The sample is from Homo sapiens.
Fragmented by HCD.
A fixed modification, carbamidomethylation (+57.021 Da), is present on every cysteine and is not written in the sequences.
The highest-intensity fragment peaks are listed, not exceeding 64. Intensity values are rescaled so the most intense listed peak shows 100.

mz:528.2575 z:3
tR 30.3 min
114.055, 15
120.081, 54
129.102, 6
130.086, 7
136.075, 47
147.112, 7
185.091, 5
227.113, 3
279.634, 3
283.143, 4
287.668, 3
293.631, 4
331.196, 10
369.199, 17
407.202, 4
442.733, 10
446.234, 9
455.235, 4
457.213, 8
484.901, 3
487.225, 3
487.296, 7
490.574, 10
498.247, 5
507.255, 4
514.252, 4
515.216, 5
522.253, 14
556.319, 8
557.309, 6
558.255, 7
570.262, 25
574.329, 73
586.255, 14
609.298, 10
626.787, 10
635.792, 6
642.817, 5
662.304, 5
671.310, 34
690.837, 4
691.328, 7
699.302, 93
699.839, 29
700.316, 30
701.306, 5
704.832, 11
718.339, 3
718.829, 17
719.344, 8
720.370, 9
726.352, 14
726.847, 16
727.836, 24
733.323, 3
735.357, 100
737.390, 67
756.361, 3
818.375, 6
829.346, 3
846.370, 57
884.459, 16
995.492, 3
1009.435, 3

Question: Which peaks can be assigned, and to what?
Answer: 147.112 -> y1; 331.196 -> y3; 487.296 -> y4; 574.329 -> y5; 287.668 -> y5^2; 737.390 -> y6; 369.199 -> y6^2; 884.459 -> y7; 442.733 -> y7^2; 507.255 -> y8^2; 642.817 -> y10^2; 699.839 -> y11^2; 735.357 -> y12^2; 490.574 -> y12^3; 114.055 -> b1; 185.091 -> b2; 455.235 -> b4; 570.262 -> b5; 699.302 -> b6; 846.370 -> b7; 1009.435 -> b8; 626.787 -> b10^2; 718.829 -> b12^2; 129.102 -> y1-H2O; 130.086 -> y1-NH3; 556.319 -> y5-H2O; 720.370 -> y6-NH3; 995.492 -> y8-H2O; 498.247 -> y8-H2O^2; 690.837 -> y11-H2O^2; 691.328 -> y11-NH3^2; 726.352 -> y12-H2O^2; 726.847 -> y12-NH3^2; 829.346 -> b7-NH3; 671.310 -> a6; 818.375 -> a7; 522.253 -> precursor-H2O^3; 407.202 -> internal YSR; 457.213 -> internal ANRD; 515.216 -> internal NRDE; 120.081 -> immonium F; 136.075 -> immonium Y

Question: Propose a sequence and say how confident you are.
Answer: (+42.01)-AANRDEFYSRPSK
How sure: very high